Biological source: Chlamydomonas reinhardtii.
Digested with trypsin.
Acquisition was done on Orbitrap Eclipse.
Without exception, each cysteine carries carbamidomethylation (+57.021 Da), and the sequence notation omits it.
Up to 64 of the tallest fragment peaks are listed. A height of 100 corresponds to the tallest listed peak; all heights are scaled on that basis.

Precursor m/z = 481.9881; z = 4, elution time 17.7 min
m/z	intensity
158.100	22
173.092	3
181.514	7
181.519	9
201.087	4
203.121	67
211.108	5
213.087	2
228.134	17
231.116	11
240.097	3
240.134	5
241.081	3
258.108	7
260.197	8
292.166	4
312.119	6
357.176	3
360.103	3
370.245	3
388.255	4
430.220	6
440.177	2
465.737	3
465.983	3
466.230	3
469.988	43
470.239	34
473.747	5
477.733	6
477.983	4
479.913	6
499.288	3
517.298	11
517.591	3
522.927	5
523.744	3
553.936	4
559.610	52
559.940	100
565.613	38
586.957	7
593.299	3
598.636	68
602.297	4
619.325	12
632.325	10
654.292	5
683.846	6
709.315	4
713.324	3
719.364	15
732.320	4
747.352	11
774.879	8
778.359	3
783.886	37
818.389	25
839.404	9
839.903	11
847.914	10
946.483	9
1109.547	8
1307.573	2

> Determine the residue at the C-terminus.
K = lysine.

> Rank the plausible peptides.
#1 MVQEAEKYKADDEQLK | 99%

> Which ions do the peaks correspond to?
260.197 -> y2 +LK, 388.255 -> y3 +Q, 517.298 -> y4 +E, 632.325 -> y5 +D, 747.352 -> y6 +D, 818.389 -> y7 +A, 946.483 -> y8 +K, 473.747 -> y8++, 1109.547 -> y9 +Y, 619.325 -> y10++ +K, 683.846 -> y11++ +E, 719.364 -> y12++ +A, 479.913 -> y12+++, 783.886 -> y13++ +E, 522.927 -> y13+++, 847.914 -> y14++ +Q, 565.613 -> y14+++, 598.636 -> y15+++ +V, 231.116 -> b2 +MV, 370.245 -> y3-H2O, 499.288 -> y4-H2O, 774.879 -> y13-H2O++, 839.404 -> y14-NH3++, 203.121 -> a2, 477.733 -> prec-NH3++++, 173.092 -> int EA-CO, 201.087 -> int EA, 228.134 -> int VQ, 240.097 -> int QE-H2O, 258.108 -> int QE, 292.166 -> int KY, 357.176 -> int VQE, 360.103 -> int DDE, 477.983 -> prec-NH3++++ M+1, 839.903 -> y14-NH3++ M+1

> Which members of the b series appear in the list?
b2.